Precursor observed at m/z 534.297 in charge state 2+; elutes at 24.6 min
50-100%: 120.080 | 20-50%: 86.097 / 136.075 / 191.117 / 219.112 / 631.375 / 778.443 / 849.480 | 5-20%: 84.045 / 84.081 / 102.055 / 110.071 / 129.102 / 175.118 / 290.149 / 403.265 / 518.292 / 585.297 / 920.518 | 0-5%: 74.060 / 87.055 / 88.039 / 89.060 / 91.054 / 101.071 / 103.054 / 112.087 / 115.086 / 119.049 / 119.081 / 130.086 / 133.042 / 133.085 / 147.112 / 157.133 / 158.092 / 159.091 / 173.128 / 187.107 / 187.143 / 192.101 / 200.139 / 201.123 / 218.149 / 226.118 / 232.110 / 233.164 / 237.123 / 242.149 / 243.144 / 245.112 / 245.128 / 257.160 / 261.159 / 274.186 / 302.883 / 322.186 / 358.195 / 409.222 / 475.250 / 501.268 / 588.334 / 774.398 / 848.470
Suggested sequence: no peptide assigned

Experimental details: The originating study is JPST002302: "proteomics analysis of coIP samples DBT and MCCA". The biological material was derived from Mus musculus. Cleaved with trypsin. Setup: Q Exactive, HCD.